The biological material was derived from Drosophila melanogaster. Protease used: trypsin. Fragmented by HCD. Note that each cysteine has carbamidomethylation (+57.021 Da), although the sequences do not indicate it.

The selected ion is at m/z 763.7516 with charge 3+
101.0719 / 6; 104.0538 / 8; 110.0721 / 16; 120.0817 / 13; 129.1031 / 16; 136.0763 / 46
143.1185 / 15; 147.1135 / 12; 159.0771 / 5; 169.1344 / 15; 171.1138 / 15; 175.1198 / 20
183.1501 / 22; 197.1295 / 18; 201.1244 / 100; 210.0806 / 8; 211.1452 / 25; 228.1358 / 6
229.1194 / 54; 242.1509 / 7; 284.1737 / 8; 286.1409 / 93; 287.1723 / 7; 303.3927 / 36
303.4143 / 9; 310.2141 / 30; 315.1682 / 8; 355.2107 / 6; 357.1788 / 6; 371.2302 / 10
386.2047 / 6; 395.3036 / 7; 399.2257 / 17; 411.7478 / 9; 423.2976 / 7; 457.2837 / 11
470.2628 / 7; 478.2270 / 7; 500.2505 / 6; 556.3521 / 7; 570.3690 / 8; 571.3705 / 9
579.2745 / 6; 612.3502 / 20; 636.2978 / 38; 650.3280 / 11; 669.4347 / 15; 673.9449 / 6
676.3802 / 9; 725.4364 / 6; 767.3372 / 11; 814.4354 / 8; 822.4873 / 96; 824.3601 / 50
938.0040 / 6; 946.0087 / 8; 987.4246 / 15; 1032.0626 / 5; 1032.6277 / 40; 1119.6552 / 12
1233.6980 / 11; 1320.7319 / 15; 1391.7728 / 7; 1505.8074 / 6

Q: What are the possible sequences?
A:
1. DLGLASGVANASNSPIPLGSLAHK	very high, 99%

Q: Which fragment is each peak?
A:
110.0721  Imm-H
129.1031  y1-H2O
143.1185  internal-LG-CO
147.1135  y1
159.0771  internal-AS
171.1138  internal-LG
183.1501  internal-PI-CO
201.1244  a2
211.1452  internal-PI
228.1358  internal-GVA
229.1194  b2
242.1509  internal-GLA
284.1737  y2
286.1409  b3
315.1682  internal-ASGV
355.2107  y3
371.2302  a4
399.2257  b4
411.7478  y8²⁺
470.2628  b5
612.3502  y6
725.4364  y7
822.4873  y8
946.0087  y20²⁺
1032.6277  y10
1119.6552  y11
1233.6980  y12
1320.7319  y13
1391.7728  y14
1505.8074  y15

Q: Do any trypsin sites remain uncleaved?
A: No site was missed.

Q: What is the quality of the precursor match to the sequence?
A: The calculated m/z comes out at 763.7448, for an error of +9.0 ppm.

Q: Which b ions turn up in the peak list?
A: b2, b3, b4 and b5.

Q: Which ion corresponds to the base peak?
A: Assignment for m/z 201.1244: a2, i.e. the first 2 residues (DL), charge 1+, minus CO.